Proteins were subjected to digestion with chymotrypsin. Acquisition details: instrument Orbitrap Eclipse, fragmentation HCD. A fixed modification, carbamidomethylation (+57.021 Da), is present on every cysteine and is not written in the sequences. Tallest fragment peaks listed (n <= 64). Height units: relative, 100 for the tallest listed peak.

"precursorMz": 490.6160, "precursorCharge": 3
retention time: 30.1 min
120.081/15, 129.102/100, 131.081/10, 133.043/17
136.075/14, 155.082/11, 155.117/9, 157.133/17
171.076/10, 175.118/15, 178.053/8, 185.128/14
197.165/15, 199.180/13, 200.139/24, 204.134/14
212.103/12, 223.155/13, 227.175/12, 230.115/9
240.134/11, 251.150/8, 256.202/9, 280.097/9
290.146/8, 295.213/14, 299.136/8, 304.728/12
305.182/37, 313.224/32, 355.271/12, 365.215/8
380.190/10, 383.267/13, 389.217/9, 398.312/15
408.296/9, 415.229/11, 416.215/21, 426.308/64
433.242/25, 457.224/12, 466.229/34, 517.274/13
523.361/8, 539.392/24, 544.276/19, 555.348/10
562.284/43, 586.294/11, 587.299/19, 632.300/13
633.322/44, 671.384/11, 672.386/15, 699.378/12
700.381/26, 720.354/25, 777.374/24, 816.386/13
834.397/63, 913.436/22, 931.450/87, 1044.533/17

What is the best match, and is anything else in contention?
#1 IAKILPGGSAEQTGK, confident

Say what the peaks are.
{"y1-H2O": 129.102, "int. PG": 155.082, "a2": 157.133, "b2": 185.128, "int. IL-CO": 199.180, "int. AK": 200.139, "y2": 204.134, "int. PGG": 212.103, "int. IL": 227.175, "int. QT": 230.115, "b3-H2O": 295.213, "int. PGGS": 299.136, "y3": 305.182, "b3": 313.224, "int. KIL": 355.271, "y8-H2O²⁺": 380.190, "a4": 398.312, "b4-H2O": 408.296, "y4-H2O": 415.229, "y4-NH3": 416.215, "b4": 426.308, "y4": 433.242, "y10-H2O²⁺": 457.224, "y10²⁺": 466.229, "b5": 539.392, "y5-H2O": 544.276, "y5": 562.284, "y6": 633.322, "y7": 720.354, "y8": 777.374, "y9-H2O": 816.386, "y9": 834.397, "y10-H2O": 913.436, "y10": 931.450, "y11": 1044.533}